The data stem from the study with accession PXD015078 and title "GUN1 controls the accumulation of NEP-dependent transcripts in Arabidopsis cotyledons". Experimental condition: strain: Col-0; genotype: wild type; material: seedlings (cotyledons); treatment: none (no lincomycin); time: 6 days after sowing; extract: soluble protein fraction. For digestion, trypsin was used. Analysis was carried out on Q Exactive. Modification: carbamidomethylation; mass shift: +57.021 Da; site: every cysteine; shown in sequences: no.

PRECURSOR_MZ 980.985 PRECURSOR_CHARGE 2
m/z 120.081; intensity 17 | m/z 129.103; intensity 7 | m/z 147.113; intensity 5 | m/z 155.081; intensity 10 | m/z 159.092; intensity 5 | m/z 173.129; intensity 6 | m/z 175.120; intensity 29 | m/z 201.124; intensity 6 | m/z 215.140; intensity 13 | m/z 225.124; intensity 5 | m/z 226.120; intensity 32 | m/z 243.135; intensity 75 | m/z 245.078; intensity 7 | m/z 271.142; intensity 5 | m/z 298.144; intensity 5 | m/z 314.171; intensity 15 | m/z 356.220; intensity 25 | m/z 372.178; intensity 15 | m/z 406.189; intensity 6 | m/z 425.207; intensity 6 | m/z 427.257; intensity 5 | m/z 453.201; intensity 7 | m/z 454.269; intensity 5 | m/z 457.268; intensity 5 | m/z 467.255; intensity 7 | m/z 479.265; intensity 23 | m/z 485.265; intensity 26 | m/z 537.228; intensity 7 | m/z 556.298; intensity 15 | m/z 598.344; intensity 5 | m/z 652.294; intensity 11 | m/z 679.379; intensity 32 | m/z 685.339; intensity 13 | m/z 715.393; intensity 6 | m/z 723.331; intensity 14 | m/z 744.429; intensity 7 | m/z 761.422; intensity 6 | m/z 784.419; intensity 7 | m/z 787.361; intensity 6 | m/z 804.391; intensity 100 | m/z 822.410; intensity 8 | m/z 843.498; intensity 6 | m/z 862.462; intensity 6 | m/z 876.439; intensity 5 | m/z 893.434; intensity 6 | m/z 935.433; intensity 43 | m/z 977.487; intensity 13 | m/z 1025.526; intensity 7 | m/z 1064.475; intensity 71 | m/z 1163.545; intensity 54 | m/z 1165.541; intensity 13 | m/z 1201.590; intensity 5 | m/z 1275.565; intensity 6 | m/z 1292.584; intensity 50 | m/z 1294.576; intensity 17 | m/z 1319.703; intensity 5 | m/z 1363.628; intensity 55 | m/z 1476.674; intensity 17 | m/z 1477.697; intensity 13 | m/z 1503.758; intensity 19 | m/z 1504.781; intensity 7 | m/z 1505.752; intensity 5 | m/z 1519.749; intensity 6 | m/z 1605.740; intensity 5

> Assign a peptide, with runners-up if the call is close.
LELELAEVEMPGLMACR
Certainty: very high

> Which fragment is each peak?
* 155.081 = internal PG
* 175.120 = y1
* 215.140 = a2
* 225.124 = b2-H2O
* 243.135 = b2
* 314.171 = internal ELA
* 356.220 = b3
* 372.178 = internal ELE
* 406.189 = y3
* 427.257 = internal LELA
* 457.268 = a4
* 467.255 = b4-H2O
* 485.265 = b4
* 537.228 = y4
* 598.344 = b5
* 787.361 = y7-NH3
* 804.391 = y7
* 935.433 = y8
* 1064.475 = y9
* 1163.545 = y10
* 1275.565 = y11-NH3
* 1292.584 = y11
* 1363.628 = y12
* 1605.740 = y14

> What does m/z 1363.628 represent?
Identity of m/z 1363.628: y12 - the last 12 residues (AEVEMPGLMACR), charge 1+.

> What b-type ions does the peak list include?
b2, b3, b4 and b5.

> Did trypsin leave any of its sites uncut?
Count: 0.